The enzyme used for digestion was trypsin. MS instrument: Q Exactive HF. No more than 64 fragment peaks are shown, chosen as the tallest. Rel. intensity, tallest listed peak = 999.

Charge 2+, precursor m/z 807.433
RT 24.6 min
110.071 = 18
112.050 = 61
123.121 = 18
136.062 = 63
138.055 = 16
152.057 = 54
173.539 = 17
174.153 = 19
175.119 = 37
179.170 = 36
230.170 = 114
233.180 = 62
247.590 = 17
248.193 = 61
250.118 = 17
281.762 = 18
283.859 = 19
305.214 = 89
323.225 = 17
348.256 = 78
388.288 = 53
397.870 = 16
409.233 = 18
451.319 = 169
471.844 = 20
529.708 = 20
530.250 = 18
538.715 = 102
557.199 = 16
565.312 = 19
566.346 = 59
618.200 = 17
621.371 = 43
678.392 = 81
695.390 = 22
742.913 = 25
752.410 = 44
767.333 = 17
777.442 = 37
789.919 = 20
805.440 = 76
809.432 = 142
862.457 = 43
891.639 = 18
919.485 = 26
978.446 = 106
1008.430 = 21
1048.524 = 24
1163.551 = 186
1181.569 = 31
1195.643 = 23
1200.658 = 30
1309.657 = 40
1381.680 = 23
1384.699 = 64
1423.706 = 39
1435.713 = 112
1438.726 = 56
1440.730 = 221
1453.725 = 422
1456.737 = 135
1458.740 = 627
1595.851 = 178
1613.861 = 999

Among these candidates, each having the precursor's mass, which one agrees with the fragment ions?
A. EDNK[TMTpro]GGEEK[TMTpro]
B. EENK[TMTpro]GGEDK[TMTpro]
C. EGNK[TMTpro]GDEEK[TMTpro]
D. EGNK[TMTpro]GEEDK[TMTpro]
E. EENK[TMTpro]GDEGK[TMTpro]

It is B, EENK[TMTpro]GGEDK[TMTpro].

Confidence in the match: 0.99
Annotated peaks: 1613.861 is precursor, 1163.551 is b8, 451.319 is y1, 809.432 is y5, 305.214 is whole tag, 678.392 is y7^2+, 805.440 is b4, 566.346 is y2, 752.410 is y4, 862.457 is b5, 621.371 is y6^2+, 777.442 is a4, 919.485 is b6, 742.913 is y8^2+, 1048.524 is b7, 695.390 is y3